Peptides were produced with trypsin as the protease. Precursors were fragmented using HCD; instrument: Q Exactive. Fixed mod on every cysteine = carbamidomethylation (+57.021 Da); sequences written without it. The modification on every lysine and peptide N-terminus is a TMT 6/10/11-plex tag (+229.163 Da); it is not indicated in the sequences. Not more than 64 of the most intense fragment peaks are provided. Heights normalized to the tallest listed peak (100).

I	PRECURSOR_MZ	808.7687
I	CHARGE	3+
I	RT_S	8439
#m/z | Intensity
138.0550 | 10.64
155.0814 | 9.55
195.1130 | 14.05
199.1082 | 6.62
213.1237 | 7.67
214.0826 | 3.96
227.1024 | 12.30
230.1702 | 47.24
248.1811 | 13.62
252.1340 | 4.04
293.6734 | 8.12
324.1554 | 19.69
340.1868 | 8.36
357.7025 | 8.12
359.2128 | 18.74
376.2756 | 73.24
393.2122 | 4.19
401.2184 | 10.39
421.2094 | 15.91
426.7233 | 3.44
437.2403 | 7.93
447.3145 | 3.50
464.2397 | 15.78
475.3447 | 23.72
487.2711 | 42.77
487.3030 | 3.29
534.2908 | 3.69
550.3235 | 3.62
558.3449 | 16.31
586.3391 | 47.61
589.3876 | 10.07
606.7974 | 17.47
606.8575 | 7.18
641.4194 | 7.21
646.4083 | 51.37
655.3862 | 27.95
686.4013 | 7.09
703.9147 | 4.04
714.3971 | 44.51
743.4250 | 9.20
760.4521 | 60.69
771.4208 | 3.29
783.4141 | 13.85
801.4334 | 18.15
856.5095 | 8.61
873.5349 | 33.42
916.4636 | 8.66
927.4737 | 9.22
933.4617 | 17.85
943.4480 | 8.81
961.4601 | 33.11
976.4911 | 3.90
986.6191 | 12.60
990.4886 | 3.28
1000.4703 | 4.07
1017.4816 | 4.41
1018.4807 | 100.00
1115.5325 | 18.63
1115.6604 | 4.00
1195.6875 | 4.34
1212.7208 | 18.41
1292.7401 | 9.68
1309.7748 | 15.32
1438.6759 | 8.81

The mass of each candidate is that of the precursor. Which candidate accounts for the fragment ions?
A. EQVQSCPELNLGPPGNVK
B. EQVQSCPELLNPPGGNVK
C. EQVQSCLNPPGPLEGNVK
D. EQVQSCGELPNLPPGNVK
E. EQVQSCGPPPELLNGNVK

E, EQVQSCGPPPELLNGNVK.

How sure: 0.99
Peak labels: 1018.4807 = b7, 376.2756 = y1, 760.4521 = y5, 646.4083 = y4, 586.3391 = b3, 230.1702 = cleaved tag, 714.3971 = b4, 487.2711 = b2, 873.5349 = y6, 961.4601 = b6, 655.3862 = y10++, 475.3447 = y2, 324.1554 = PPE internal, 359.2128 = b1, 1115.5325 = b8, 1212.7208 = y9, 801.4334 = b5, 933.4617 = a6, 421.2094 = PPPE internal, 1309.7748 = y10, 195.1130 = PP internal, 783.4141 = b5-H2O, 986.6191 = y7, 227.1024 = PE internal, 589.3876 = y3, 1292.7401 = y10-NH3, 155.0814 = GP internal, 743.4250 = y5-NH3, 943.4480 = b6-H2O, 1438.6759 = b11, 856.5095 = y6-NH3, 340.1868 = PEL internal, 437.2403 = PPEL internal, 606.8575 = y9++, 686.4013 = a4, 199.1082 = PE-CO internal, 1195.6875 = y9-NH3, 1000.4703 = b7-H2O, 703.9147 = y11++, 252.1340 = GPP internal, 1115.6604 = y8, 534.2908 = PPPEL internal, 550.3235 = PPELL internal, 990.4886 = a7